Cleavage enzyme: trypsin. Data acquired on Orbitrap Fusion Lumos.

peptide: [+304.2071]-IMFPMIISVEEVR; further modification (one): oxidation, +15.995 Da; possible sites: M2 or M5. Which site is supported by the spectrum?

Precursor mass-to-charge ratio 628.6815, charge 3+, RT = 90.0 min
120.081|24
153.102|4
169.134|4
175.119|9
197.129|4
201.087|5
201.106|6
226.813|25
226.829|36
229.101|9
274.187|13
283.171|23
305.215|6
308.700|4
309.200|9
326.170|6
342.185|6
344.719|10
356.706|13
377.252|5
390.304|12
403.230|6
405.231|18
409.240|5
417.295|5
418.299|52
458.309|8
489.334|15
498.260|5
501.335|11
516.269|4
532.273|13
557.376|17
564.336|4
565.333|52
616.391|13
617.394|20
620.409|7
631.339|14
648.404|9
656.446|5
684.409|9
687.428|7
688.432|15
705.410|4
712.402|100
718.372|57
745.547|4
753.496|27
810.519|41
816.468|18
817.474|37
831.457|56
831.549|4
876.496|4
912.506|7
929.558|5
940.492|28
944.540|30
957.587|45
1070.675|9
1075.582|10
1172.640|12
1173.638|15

The site is M2, that is, [+304.2071]-IM[+15.9949]FPMIISVEEVR. Checked against b2 at 565.333, b3 at 712.402 and y10 at 1172.640: M2 fits, no fit for M5.

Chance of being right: 0.99
Fragment ions:
* 120.081 = imm F
* 175.119 = y1
* 201.106 = PM-CO internal
* 229.101 = PM internal
* 274.187 = y2
* 305.215 = cleaved tag
* 342.185 = PMI internal
* 390.304 = a1
* 403.230 = y3
* 418.299 = b1
* 501.335 = b2-CH4SO
* 532.273 = y4
* 565.333 = b2
* 631.339 = y5
* 648.404 = b3-CH4SO
* 684.409 = a3
* 712.402 = b3
* 718.372 = y6
* 831.457 = y7
* 876.496 = b5-CH4SO
* 912.506 = a5
* 940.492 = b5
* 944.540 = y8
* 1075.582 = y9
* 1172.640 = y10
* 1173.638 = y10 13C